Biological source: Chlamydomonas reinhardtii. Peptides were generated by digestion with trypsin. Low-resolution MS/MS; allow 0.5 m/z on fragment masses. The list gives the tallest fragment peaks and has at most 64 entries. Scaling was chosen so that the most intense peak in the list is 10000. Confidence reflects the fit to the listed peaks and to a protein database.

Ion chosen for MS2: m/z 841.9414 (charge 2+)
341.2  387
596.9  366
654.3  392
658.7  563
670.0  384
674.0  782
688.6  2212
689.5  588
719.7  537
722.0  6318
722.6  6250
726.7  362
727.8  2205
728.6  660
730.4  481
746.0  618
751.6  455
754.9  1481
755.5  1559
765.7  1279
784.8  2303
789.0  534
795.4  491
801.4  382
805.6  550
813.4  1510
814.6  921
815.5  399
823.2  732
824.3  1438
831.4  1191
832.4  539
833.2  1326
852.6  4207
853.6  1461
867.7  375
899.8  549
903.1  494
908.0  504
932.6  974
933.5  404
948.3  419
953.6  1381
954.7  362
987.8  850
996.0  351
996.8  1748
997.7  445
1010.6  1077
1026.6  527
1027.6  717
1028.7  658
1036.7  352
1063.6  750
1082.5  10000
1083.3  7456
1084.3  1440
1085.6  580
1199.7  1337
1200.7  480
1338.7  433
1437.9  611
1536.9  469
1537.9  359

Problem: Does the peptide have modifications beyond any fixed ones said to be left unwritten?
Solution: No, none to report.

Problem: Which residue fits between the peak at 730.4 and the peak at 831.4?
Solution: The distance between the peaks is 101.0, which fits the residue mass of threonine (T), 101.0.

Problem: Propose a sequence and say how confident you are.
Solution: SSPLVDMTPPGLAQAAK [firm, 99%]

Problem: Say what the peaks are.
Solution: 730.4 b_7 | 754.9 y_15 2+ | 755.5 y_8 | 813.4 b_8-H2O | 814.6 b_8-H2O M+1 | 831.4 b_8 | 832.4 b_8 M+1 | 833.2 parent-H2O 2+ | 852.6 y_9 | 853.6 y_9 M+1 | 953.6 y_10 | 954.7 y_10 M+1 | 1082.5 b_11 | 1083.3 b_11 M+1 | 1199.7 y_12 | 1200.7 y_12 M+1 | 1437.9 a_15 | 1536.9 b_16 | 1537.9 b_16 M+1

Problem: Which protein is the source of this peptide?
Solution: Queuine tRNA-ribosyltransferase accessory subunit 2 (CHLRE_10g451000v5, A0A2K3DB64), residues 457 to 473.

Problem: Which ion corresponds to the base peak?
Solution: m/z 1082.5 corresponds to b_11, i.e. the first 11 residues (SSPLVDMTPPG), charge 1+.